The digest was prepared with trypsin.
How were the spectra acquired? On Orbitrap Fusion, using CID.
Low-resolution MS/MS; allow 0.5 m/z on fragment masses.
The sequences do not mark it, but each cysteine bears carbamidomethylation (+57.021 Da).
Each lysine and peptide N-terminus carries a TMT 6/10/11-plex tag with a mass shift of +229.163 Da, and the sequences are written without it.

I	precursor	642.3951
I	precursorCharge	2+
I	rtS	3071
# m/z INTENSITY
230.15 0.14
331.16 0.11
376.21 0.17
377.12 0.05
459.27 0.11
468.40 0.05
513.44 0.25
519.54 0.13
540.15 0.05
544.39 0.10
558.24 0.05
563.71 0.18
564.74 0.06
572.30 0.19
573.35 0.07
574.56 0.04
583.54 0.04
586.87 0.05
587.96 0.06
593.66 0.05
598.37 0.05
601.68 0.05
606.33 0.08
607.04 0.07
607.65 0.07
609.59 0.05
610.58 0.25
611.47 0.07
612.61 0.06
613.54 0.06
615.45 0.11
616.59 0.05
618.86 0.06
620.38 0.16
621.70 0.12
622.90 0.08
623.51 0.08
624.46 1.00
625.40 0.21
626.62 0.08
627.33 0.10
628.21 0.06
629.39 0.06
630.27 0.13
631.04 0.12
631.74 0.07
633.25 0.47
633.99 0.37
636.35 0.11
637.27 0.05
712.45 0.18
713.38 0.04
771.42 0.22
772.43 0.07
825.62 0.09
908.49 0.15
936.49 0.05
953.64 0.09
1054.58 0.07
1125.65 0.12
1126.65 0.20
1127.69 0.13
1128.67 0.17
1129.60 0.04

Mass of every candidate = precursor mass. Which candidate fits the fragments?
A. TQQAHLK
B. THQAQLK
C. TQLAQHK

Candidate C: TQLAQHK. Match counts for b and y ions: 8 for A, 5 for B and 10 for C.

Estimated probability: 95%
Ion assignments: 376.21 [y1], 513.44 [y2], 712.45 [y4], 825.62 [y5], 953.64 [y6], 331.16 [b1], 459.27 [b2], 572.30 [b3], 771.42 [b5], 908.49 [b6], 936.49 [y6-NH3], 544.39 [a3], 633.25 [prec-H2O^2+], 377.12 [y1 isotope], 573.35 [b3 isotope], 713.38 [y4 isotope], 772.43 [b5 isotope]